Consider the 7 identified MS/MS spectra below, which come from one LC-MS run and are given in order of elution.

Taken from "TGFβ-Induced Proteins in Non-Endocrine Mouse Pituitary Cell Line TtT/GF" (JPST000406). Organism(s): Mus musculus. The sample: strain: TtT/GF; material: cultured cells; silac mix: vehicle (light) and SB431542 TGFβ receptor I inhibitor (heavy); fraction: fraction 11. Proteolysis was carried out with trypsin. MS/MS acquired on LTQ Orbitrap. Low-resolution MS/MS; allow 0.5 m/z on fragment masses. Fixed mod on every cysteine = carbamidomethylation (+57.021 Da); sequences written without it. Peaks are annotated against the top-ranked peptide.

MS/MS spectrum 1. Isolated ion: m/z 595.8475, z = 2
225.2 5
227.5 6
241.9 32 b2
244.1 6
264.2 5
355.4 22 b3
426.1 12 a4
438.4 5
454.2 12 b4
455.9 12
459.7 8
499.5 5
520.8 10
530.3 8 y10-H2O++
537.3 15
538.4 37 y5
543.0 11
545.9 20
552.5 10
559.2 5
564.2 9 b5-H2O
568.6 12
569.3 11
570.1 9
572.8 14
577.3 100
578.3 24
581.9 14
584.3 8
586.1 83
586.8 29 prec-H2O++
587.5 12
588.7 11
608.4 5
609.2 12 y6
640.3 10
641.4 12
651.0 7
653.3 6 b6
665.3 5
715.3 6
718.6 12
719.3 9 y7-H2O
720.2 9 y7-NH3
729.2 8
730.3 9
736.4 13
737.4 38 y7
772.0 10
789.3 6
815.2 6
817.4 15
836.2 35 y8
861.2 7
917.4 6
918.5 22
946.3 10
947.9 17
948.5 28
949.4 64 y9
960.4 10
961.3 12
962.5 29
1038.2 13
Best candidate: LQLVQAGQAEK[+6.0201]
Confidence: 99%
Calculated mass: 1189.6762 Da

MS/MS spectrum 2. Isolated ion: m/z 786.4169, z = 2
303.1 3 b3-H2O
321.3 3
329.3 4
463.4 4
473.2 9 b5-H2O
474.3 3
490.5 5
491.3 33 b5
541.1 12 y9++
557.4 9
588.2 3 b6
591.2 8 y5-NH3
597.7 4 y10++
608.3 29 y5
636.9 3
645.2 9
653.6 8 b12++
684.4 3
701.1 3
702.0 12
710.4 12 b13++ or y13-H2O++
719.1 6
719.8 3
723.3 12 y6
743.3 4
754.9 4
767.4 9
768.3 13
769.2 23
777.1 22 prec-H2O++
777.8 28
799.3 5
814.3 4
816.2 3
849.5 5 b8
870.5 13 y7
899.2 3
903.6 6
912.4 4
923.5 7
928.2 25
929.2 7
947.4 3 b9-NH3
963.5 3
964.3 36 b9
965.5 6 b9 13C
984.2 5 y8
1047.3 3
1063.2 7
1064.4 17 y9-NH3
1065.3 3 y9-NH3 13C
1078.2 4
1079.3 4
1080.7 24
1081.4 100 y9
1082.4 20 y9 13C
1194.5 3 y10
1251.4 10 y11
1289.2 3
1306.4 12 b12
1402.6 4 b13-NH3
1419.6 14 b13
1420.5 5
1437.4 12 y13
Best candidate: K[+6.0201]GEGLPNFDNNNIK[+6.0201]
Confidence: 99%
Calculated mass: 1570.8142 Da

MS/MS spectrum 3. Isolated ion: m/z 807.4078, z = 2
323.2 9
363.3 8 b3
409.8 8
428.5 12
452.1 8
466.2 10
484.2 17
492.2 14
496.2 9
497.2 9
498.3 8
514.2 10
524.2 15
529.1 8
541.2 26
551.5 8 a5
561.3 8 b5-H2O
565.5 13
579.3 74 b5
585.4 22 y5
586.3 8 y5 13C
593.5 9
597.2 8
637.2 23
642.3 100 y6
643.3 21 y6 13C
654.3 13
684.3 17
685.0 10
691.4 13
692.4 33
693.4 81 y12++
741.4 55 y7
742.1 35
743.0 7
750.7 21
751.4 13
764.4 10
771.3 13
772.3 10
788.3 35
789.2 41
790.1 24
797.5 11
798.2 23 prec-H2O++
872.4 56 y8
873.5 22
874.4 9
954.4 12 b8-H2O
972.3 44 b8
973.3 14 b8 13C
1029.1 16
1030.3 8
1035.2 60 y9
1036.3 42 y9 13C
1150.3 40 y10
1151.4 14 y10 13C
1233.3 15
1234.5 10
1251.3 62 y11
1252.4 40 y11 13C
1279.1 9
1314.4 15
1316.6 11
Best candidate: IDK[+6.0201]TDYMVGSYGPR[+6.0201]
Confidence: 99%
Calculated mass: 1612.7958 Da

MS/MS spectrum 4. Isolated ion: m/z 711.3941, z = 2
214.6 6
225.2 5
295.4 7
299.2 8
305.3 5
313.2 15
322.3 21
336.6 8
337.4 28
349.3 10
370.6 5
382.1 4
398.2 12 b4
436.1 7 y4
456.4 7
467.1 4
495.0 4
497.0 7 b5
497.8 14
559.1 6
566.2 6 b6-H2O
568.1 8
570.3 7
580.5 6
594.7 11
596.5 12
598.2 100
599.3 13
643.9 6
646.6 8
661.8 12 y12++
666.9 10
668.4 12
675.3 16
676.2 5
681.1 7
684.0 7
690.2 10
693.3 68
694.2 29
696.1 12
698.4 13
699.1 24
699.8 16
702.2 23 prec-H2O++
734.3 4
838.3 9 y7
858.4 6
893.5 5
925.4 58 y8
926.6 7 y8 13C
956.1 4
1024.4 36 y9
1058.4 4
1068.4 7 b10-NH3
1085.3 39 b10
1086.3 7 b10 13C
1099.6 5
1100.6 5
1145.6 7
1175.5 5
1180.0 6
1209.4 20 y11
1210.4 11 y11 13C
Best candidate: VLGQVSCELVSPK[+6.0201]
Confidence: 99%
Calculated mass: 1420.7691 Da

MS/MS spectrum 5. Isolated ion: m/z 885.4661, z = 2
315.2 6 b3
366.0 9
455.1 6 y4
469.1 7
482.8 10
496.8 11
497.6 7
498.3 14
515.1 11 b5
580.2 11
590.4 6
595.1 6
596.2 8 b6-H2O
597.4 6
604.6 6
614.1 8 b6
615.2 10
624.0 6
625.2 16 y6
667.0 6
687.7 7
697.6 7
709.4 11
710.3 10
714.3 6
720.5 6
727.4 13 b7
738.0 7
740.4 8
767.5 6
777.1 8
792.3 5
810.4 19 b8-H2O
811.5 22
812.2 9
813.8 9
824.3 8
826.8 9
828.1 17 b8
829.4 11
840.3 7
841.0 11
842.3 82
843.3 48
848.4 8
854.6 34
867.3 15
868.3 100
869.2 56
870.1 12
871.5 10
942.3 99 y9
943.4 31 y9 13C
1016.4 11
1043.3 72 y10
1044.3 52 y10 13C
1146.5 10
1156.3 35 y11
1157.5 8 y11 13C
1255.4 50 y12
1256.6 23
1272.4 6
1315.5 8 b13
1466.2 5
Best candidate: EANSIVITPGYGLCAAK[+6.0201]
Confidence: 90%
Calculated mass: 1768.9125 Da

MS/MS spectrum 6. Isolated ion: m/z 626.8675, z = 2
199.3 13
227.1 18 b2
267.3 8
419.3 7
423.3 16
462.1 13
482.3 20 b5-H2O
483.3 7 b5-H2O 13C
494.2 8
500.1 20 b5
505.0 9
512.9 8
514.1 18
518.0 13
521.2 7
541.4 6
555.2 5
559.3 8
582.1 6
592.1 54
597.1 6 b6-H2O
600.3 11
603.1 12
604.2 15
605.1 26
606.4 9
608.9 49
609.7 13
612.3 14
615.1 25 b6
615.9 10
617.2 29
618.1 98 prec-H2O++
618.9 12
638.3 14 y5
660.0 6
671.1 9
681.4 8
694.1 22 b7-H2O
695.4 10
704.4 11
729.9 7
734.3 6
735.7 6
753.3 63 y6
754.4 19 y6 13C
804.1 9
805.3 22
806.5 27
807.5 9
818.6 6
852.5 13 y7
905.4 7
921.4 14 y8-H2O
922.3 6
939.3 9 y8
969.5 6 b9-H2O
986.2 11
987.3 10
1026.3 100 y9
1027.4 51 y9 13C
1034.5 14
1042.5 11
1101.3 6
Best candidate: LISSVDPQFLK[+6.0201]
Confidence: 99%
Calculated mass: 1251.7170 Da

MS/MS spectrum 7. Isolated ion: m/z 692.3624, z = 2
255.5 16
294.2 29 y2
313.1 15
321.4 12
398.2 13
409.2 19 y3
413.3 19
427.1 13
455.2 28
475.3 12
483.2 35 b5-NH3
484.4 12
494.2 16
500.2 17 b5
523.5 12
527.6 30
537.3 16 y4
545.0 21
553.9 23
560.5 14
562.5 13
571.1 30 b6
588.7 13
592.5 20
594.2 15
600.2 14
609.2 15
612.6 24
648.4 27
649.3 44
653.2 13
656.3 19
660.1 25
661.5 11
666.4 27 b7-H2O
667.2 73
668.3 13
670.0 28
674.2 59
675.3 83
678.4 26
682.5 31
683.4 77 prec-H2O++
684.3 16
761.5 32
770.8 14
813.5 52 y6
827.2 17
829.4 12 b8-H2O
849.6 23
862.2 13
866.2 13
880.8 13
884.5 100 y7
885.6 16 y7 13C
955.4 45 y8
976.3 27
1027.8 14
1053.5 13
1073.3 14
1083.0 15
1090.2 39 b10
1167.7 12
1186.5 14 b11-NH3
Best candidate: AGNWAAIYQDIR[+6.0201]
Confidence: 99%
Calculated mass: 1382.7038 Da